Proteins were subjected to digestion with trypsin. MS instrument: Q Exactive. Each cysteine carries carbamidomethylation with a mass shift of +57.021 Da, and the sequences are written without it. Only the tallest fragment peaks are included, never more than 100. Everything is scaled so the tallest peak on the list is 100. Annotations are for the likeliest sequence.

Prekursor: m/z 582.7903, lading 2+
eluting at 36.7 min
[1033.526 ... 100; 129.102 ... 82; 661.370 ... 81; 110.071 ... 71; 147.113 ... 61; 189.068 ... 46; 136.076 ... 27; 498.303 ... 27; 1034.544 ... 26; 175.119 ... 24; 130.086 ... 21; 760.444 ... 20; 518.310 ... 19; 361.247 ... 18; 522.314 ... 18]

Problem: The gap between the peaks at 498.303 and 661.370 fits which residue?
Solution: For a gap of 163.067, the match is tyrosine (Y), with residue mass 163.063.

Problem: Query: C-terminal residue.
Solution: K (lysine).

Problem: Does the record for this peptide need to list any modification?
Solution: Modifications to report: none.

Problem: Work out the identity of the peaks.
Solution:
147.113  y1
361.247  y3
498.303  y4
661.370  y5
760.444  y6
1033.526  y9
189.068  b2
129.102  y1-18
130.086  y1-17
110.071  H immonium
136.076  Y immonium

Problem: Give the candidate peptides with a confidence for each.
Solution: MGSEVYHTLK (very strong)

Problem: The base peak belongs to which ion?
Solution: It is y9 at m/z 1033.526: the last 9 residues (GSEVYHTLK), charge 1+.

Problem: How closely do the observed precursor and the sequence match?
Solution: Calculated m/z: 582.7895; error: +1.3 ppm.

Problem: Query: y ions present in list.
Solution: y1, y3, y4, y5, y6 and y9.